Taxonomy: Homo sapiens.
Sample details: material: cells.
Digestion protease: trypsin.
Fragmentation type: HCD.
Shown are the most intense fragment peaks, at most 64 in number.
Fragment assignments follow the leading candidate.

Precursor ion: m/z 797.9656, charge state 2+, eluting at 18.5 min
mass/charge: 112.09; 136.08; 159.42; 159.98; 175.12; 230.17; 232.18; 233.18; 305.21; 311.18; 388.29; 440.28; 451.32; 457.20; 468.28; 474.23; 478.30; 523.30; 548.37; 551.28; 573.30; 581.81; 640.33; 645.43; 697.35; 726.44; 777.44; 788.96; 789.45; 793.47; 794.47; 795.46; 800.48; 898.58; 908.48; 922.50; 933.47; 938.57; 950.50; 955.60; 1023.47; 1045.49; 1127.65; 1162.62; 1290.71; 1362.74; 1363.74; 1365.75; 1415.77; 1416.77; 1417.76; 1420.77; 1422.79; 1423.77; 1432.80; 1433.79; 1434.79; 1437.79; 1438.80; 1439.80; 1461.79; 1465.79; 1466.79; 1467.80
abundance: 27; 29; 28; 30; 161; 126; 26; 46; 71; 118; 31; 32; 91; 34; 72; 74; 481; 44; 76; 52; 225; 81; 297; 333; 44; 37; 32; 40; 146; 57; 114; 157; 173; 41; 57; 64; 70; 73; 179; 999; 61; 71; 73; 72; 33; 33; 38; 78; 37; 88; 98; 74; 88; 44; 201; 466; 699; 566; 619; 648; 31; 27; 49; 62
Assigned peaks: 451.32 [y1]; 548.37 [y2]; 645.43 [y3]; 898.58 [y5]; 955.60 [y6]; 478.30 [y6 2+]; 1127.65 [y8]; 468.28 [b1]; 640.33 [b3]; 697.35 [b4]; 950.50 [b6]; 938.57 [y6-NH3]; 933.47 [b6-NH3]; 440.28 [a1]; 922.50 [a6]; 788.96 [prec-H2O 2+]; 789.45 [prec-NH3 2+]; 311.18 [internal-GPR]; 112.09 [R-NH3 immonium]; 136.08 [Y immonium]; 305.21 [whole tag]
Best hit: [+304.2071]-YGDGPRPPK[+304.2071]
ID confidence: 0.99
Theoretical neutral mass: 1593.9124 Da
Error: +2.6 ppm
Share of listed intensity explained: 37%
Bonds covered: 6 of 8
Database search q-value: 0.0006
From protein: ATP-dependent RNA helicase A (DHX9, Q08211)
Species: Homo sapiens